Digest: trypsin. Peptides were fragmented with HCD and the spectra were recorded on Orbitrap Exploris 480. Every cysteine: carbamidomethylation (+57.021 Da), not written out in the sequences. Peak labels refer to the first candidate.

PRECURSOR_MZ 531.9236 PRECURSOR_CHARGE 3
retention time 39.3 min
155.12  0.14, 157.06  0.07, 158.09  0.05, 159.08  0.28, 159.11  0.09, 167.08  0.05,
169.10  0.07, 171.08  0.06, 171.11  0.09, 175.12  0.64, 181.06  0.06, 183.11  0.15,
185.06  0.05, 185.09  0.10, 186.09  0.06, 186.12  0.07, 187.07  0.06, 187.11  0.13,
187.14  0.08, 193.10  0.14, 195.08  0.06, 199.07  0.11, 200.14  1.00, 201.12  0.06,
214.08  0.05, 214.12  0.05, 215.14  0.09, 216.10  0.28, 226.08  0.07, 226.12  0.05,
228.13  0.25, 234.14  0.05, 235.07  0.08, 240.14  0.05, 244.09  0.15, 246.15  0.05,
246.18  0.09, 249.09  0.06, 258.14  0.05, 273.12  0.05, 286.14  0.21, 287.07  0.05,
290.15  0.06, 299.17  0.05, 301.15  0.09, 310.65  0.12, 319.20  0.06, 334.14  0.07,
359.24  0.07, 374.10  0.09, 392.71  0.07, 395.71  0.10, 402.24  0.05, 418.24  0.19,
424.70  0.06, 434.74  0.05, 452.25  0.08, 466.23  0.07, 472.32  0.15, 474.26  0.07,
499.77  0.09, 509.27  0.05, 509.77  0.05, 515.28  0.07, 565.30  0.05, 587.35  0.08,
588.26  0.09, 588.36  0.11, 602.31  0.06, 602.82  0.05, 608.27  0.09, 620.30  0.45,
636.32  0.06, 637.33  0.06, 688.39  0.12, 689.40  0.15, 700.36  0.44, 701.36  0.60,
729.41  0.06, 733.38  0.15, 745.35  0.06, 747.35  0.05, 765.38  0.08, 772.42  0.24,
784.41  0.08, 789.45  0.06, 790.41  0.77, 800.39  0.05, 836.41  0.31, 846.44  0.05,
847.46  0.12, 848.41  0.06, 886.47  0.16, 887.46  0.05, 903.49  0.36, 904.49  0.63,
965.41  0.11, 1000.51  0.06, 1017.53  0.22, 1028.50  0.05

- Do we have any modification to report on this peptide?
  Yes, record oxidation on M3.

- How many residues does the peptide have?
  14 residues in total.

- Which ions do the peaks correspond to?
  158.09 [y1-NH3] | 175.12 [y1] | 216.10 [a2] | 226.08 [b2-H2O] | 240.14 [internal GIS-H2O] | 244.09 [b2] | 258.14 [internal GIS] | 273.12 [y2-NH3] | 290.15 [y2] | 301.15 [internal SVN] | 310.65 [y5(2+)] | 334.14 [internal M(ox)SV] | 374.10 [b3-NH3] | 395.71 [y7(2+)] | 418.24 [y3] | 452.25 [y8(2+)] | 509.27 [y9(2+)] | 509.77 [y9(2+) isotope] | 620.30 [y5] | 733.38 [y6] | 790.41 [y7] | 886.47 [y8-NH3] | 903.49 [y8] | 1000.51 [y9-NH3] | 1017.53 [y9]

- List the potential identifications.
  * NEM(ox)SVNIGISDKDR 99%

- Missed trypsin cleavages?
  The number of missed sites is 1: after K12.

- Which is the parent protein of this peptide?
  DNA protection during starvation or oxydative stress transcription regulator protein Metalloregulation DNA-binding stress protein (dpsA, Q1LJ63), residues 5 to 18.

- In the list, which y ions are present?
  y1, y2, y3, y5, y6, y7, y8 and y9.

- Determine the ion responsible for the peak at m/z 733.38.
  The peak at m/z 733.38 is assigned to y6, which represents the last 6 residues (ISDKDR), charge 1+.